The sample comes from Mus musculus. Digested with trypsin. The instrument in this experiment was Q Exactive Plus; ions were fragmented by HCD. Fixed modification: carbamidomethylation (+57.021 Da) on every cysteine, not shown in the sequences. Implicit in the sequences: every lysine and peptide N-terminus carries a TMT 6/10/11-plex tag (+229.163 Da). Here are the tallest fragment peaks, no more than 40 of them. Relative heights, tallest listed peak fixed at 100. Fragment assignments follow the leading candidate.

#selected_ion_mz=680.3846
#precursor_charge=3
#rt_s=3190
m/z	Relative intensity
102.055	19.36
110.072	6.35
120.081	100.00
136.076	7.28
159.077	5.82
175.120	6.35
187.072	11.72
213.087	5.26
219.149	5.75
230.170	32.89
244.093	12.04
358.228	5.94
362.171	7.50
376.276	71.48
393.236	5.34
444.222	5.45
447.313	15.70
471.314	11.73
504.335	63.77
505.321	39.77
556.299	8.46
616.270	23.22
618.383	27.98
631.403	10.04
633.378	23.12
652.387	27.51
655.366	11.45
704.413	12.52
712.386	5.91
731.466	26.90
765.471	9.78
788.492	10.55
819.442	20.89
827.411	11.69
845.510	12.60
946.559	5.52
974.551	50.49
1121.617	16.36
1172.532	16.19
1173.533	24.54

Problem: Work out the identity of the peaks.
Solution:
y1: 376.276
y2: 447.313
y3: 504.335
y4: 633.378
y5: 704.413
y6: 819.442
b1: 358.228
b2: 471.314
b3: 618.383
b4: 731.466
b5: 788.492
b6: 845.510
b7: 974.551
b8: 1121.617
a7: 946.559
int(GE-CO): 159.077
int(GE): 187.072
int(GGE): 244.093
int(FVD): 362.171
immonium E: 102.055
immonium F: 120.081
cleaved tag: 230.170

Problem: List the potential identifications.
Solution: QLFIGGEFVDAEGAK
Confidence: very strong

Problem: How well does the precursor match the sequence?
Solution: Computed m/z 680.3786, giving +8.8 ppm error.